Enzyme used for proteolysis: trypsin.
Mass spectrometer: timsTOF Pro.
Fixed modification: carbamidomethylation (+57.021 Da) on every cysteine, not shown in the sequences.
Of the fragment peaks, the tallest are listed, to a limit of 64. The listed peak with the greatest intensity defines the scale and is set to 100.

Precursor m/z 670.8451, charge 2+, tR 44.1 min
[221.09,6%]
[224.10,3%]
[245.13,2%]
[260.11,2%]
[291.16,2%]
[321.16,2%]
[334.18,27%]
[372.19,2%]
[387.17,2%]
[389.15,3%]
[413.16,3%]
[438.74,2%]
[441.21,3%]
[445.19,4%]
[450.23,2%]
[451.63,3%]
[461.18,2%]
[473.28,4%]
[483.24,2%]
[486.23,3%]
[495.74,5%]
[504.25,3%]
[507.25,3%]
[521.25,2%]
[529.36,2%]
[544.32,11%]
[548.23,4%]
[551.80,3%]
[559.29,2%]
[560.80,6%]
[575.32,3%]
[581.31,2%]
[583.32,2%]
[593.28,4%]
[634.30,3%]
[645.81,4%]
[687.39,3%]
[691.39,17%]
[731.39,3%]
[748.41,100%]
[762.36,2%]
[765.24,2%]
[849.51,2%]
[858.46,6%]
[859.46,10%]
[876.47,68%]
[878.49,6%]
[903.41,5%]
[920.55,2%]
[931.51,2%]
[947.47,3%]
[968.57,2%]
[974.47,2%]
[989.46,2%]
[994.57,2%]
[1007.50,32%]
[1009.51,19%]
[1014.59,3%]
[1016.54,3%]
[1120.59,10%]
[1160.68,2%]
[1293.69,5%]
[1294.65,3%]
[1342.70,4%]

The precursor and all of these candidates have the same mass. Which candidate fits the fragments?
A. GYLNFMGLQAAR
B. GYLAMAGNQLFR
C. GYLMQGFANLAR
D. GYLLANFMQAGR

Answer C: GYLMQGFANLAR.

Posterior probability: 0.99
Fragment ions:
  221.09 b2+
  245.13 internal LM
  334.18 b3+
  438.74 y8++
  473.28 y4+
  495.74 y9-NH3++
  504.25 y9++
  544.32 y5+
  560.80 y10++
  593.28 b5+
  691.39 y6+
  731.39 y7-NH3+
  748.41 y7+
  859.46 y8-NH3+
  876.47 y8+
  1007.50 y9+
  1120.59 y10+